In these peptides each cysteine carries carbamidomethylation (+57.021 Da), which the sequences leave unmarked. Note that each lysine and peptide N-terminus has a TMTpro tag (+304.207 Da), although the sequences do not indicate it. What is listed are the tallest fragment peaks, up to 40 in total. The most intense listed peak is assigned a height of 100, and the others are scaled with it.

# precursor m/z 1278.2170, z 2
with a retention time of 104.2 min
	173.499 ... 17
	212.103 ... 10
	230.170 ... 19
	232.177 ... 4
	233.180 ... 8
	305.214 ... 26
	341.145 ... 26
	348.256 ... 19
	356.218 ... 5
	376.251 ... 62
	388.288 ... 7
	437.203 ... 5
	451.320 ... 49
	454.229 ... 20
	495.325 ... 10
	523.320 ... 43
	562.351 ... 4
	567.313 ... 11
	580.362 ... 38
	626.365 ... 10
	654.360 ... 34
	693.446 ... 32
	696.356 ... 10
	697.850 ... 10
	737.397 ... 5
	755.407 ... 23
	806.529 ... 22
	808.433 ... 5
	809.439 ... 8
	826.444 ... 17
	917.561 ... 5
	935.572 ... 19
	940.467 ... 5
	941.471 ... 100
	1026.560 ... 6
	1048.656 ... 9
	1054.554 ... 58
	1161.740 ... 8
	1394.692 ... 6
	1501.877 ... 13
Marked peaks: 941.47 is b6 | 376.25 is b1 | 1054.55 is b7 | 451.32 is y1 | 523.32 is b2 | 580.36 is y2 | 654.36 is b3 | 693.45 is y3 | 305.21 is cleaved tag | 341.15 is int. PNE | 755.41 is b4 | 806.53 is y4 | 454.23 is int. LPNE | 935.57 is y5 | 348.26 is a1 | 826.44 is b5 | 1501.88 is y10 | 567.31 is int. PNELI | 696.36 is int. PNELIE | 626.37 is a3 | 212.10 is int. PN | 495.33 is a2 | 1048.66 is y6 | 1161.74 is y7 | 1026.56 is a7 | 1394.69 is b10 | 917.56 is y5-H2O | 808.43 is b5-H2O | 356.22 is int. ELI | 737.40 is b4-H2O | 562.35 is y2-H2O
Likeliest peptide: AFMTADLPNELIELLEK
Probability correct: 0.99
Formula: C104[13C]14H193N21[15N]4O34S
Calculated mass: 2554.4214 Da
Precursor error: -0.7 ppm
Cleavages seen: 14 of 16
Measured neutral mass: 2554.419 Da

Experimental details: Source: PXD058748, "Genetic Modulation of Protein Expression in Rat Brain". Organism(s): Rattus norvegicus. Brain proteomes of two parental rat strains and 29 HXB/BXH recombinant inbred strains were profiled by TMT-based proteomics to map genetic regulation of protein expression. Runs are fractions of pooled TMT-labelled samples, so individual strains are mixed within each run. Recorded for this sample: material: whole brain. Enzymatic digestion was performed using trypsin. Instrument: Orbitrap Fusion; fragmentation: HCD.